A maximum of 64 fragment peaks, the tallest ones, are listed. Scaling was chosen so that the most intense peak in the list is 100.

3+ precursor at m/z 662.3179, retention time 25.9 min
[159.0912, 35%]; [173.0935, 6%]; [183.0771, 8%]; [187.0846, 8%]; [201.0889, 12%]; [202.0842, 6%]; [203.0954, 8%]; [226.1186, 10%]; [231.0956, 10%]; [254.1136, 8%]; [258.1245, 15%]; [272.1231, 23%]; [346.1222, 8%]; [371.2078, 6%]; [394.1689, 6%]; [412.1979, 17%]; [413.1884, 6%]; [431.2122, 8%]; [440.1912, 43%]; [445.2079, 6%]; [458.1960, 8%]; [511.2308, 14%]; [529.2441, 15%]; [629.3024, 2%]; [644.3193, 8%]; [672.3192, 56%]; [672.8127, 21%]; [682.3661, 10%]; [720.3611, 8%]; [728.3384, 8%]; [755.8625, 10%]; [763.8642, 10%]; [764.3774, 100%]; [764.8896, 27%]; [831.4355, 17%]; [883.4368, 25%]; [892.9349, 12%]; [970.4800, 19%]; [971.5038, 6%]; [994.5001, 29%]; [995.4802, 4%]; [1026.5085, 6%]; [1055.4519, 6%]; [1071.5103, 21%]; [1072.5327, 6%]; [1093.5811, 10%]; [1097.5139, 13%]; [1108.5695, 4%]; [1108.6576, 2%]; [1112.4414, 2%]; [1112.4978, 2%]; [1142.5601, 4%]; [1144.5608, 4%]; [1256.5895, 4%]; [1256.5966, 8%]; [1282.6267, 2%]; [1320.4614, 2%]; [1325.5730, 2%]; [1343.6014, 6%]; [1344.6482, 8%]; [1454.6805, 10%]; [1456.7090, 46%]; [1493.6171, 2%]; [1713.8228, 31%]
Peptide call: EAAWAISNATSGGSHEQIR (prob. 0.99)
Modified residues: none | Elemental formula: C83H129N27O30 | Theoretical neutral mass: 1983.9399 Da | Mass error: -4.0 ppm | Intensity explained: 62% | Precursor neutral mass: 1983.932 Da
Peak labels:
W immonium	159.0912
a2	173.0935
b2-H2O	183.0771
b2	201.0889
b3-H2O	254.1136
int. AW	258.1245
b3	272.1231
int. WAI	371.2078
b4-H2O	440.1912
b4	458.1960
b5-H2O	511.2308
b5	529.2441
y13^2	672.3192
y5	682.3661
y15-NH3^2	755.8625
y15^2	764.3774
y8	883.4368
y17^2	892.9349
y9	970.4800
y10	1071.5103
y11	1142.5601
y12	1256.5966
y14	1456.7090
y16	1713.8228

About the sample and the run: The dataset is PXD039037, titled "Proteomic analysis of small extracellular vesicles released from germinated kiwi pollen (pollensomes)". Organism of origin: Actinidia chinensis. Sample conditions: material: extracellular vesicles from pollen; treatment: germinated pollen; medium: germination medium (10% sucrose, boric acid, calcium nitrate). enzyme=trypsin. Recorded on TripleTOF 6600.